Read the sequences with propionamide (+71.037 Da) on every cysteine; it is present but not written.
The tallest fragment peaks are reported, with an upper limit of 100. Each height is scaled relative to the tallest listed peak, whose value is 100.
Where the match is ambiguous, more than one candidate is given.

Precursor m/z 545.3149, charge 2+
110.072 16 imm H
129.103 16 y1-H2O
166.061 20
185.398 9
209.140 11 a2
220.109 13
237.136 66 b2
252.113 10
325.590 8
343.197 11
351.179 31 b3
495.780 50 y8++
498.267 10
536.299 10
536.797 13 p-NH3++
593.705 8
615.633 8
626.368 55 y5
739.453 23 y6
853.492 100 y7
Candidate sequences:
* VHNLPERPK 99%
PTMs: none | Chemical formula: C48H80N16O13 | Precursor error: +5.7 ppm | Share of listed intensity explained: 78% | Bond coverage: 4 of 8 | Source protein: DUF499 domain-containing protein (GFC01_12375, A0A6N7ISI3) | Protein positions: 579-587 | Observed mass: 1088.615 Da | Order not shown by the fragments: P5-K9

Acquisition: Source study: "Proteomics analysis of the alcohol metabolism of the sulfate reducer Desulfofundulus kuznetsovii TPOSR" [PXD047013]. Organism(s): Desulfofundulus sp. TPOSR. Experimental condition: strain: TPOSR (DSM 110707); genome: GCF_011393055.1; material: cells; treatment: lactate (20 mM) as electron donor; time: mid-exponential phase. Digestion enzyme: trypsin. Acquisition details: instrument Orbitrap Exploris 480, fragmentation HCD.